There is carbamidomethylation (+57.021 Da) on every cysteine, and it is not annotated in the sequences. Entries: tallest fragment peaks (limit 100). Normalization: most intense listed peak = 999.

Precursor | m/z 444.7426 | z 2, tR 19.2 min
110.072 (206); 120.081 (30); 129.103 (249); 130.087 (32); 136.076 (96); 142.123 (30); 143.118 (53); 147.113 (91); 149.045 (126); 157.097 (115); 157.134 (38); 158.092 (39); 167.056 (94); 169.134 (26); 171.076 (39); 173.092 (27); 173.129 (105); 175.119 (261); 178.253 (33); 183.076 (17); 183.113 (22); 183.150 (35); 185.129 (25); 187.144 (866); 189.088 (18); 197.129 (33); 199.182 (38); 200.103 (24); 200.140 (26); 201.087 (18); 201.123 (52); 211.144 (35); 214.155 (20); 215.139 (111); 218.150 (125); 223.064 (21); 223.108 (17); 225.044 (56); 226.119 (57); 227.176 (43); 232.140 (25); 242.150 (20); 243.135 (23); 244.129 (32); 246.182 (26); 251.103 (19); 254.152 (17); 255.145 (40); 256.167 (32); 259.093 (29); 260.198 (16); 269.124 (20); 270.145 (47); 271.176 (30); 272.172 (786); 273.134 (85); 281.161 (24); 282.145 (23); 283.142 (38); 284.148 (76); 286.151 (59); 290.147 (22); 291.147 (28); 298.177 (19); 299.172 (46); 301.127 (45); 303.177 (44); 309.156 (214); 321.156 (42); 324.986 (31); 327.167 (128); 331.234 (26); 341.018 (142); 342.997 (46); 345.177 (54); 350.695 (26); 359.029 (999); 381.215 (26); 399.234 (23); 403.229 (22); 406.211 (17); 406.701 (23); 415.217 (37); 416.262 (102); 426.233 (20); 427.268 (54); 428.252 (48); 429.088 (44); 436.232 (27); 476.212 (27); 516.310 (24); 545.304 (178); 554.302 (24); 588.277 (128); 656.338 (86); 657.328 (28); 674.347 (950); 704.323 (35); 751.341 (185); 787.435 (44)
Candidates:
- TIEEIQR 99%
Modified residues: none | Formula: C37H65N11O14 | Theoretical neutral mass: 887.4712 Da | Matched intensity: 32% | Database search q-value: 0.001 | Termini: one end was not made by the enzyme
Peak assignments: {"y1": 175.12, "y2": 303.18, "y3": 416.26, "y4": 545.30, "y5": 674.35, "y6": 787.44, "b2": 215.14, "y1-NH3": 158.09, "y2-NH3": 286.15, "y3-NH3": 399.23, "y5-H2O": 656.34, "b2-H2O": 197.13, "a2": 187.14, "parent-NH3++": 436.23}

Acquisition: Source organism: Moorella thermoacetica ATCC 39073. Recorded for this sample: strain: ATCC 39073. Proteolysis was carried out with trypsin. MS2 spectra: HCD, acquired on Orbitrap Fusion Lumos.